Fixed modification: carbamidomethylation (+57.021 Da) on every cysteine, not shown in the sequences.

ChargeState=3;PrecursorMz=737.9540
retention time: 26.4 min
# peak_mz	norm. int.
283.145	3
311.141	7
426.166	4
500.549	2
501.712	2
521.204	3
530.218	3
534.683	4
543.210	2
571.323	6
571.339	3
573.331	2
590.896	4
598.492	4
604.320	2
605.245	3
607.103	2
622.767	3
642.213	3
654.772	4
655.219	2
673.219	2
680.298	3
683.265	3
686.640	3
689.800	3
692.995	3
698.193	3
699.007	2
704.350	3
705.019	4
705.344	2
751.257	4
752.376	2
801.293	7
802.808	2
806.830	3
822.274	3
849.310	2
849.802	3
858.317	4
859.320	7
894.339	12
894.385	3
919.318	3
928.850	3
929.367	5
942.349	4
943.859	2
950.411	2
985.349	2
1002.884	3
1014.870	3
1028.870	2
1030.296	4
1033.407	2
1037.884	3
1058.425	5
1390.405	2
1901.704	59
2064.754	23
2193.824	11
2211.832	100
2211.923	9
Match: FYDANY[Phospho]DGKEY[Phospho]DPVEAR
How sure: very high, 99%
Other possibilities: -
Formula: C92H128N22O38P2; Calculated mass: 2210.8235 Da; Matched intensity: 60%; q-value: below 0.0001; From protein: Microtubule-associated protein RP/EB family member 2 (MAPRE2, Q15555); Protein positions: 157-173; Protein's organism: Homo sapiens; Precursor neutral mass: 2210.840 Da; Order not fixed by the main ion series: Y6-K9, Y11-D12, P13-V14, E15-R17
Fragment matches:
prec	2211.832
y15	1901.704
y16	2064.754
y12^2+	801.293
b2	311.141
y5	571.323
y8	1058.425
y7	929.367
y13^2+	858.317
y15-H2O^2+	942.349
b3	426.166
y8-NH3^2+	521.204
a2	283.145
b14^2+	919.318
y13-NH3^2+	849.802
y13-H2O^2+	849.310

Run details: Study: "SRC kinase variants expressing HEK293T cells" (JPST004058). Species of origin: Homo sapiens. Sample details: strain: HEK293T; material: cell lysate; extract: TiO2 phosphopeptide enrichment. For digestion, trypsin was used.